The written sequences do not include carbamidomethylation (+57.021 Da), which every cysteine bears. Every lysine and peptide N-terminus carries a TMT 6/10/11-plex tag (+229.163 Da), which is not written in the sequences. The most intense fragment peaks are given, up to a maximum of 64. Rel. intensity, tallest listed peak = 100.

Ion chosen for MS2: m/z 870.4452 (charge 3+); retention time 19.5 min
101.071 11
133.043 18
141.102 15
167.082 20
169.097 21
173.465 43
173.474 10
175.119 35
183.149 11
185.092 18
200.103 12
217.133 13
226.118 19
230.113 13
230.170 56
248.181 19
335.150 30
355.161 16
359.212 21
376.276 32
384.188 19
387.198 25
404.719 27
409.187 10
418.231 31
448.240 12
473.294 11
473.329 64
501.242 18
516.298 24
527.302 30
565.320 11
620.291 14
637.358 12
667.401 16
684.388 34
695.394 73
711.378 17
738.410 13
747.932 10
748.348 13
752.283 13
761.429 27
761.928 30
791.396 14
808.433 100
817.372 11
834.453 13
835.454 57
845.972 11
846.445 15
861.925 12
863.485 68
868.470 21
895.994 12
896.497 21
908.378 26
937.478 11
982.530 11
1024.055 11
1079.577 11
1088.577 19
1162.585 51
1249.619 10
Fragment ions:
mz,ion
175.119,y1
387.198,y3
501.242,y4
711.378,y6
808.433,y7
404.719,y7²⁺
937.478,y8
1162.585,y10
1249.619,y11
359.212,b1
527.302,b3
695.394,b5
863.485,b7
667.401,a5
355.161,internal-PQE
384.188,internal-PSAQ
101.071,Q immonium
230.170,cleaved tag
Match: EPAPAPAPSAQNSPQEPPINPDR
Conf.: very strong
PTMs: only the fixed ones | Chemical formula: C110[13C]4H178N31[15N]O38 | Theoretical neutral mass: 2608.3084 Da | Backbone bonds with an ion: 12 of 22 | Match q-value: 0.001 | Taxon: Chaetomium thermophilum | Measured neutral mass: 2608.314 Da

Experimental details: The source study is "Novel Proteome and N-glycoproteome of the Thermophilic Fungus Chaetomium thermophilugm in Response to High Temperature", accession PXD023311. This one is from Thermochaetoides thermophila. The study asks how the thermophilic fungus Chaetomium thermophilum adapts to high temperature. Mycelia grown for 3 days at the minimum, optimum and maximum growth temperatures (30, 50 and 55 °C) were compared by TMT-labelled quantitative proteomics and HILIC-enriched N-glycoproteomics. Digestion enzyme: trypsin. Measured on Q Exactive Plus (HCD).